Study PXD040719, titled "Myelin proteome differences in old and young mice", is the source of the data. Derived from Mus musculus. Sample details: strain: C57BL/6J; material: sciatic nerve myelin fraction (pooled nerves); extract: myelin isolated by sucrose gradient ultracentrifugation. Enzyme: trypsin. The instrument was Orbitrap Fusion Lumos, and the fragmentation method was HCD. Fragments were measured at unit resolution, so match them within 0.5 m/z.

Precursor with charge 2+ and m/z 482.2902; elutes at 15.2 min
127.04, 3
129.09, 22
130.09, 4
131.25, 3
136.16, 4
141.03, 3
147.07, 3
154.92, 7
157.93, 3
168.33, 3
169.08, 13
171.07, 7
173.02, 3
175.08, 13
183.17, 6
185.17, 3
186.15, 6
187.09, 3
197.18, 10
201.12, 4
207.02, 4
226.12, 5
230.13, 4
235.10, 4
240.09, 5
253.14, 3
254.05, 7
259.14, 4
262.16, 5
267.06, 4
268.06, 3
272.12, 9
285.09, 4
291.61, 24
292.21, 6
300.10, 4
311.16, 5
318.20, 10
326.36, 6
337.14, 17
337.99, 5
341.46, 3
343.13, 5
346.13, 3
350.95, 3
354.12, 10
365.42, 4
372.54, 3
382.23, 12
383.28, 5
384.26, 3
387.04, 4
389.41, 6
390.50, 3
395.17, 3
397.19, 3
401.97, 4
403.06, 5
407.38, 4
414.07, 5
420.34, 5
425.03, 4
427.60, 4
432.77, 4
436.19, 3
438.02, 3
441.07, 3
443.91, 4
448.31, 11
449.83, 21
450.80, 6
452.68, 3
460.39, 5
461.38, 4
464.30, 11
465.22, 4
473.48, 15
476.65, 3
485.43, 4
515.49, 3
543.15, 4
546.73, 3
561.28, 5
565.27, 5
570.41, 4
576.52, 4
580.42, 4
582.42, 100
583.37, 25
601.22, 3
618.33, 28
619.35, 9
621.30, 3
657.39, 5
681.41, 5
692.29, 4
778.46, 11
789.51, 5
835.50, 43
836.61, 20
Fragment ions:
y(1): 175.08
y(3): 343.13
y(6): 582.42
y(6)++: 291.61
y(7): 681.41
y(8): 778.46
y(9): 835.50
b(2): 186.15
b(4): 382.23
b(7): 621.30
b(9): 789.51
y(4)-NH3: 397.19
b(2)-NH3: 169.08
parent-H2O++: 473.48
y(6) isotope: 583.37
y(9) isotope: 836.61
Proposed peptide: KGPVPAAPAR, probability 0.99
Modifications: none | Precursor mass error: -0.3 ppm | Matched intensity: 40% | Bond coverage: 6 of 9 | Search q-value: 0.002 | Neutral mass: 962.566 Da